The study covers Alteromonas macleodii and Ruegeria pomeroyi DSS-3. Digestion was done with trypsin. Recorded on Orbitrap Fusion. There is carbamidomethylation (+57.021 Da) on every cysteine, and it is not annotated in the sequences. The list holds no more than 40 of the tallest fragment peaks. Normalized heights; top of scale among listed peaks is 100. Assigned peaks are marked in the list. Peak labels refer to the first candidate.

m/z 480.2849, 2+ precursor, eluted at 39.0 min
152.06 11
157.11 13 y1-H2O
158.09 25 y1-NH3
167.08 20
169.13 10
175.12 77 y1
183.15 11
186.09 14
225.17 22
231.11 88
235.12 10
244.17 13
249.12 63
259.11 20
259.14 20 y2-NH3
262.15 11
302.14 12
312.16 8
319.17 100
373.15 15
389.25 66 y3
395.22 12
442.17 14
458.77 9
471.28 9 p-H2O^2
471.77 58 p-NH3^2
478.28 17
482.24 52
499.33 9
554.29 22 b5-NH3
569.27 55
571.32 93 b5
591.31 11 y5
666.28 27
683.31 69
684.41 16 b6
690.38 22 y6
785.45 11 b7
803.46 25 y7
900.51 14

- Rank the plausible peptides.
  * RIVSDITR - 0.99
Likely also present: EFNSYGSR [z=2] - y2 262.15, y3 319.17, y4 482.24, y5 569.27, y6 683.31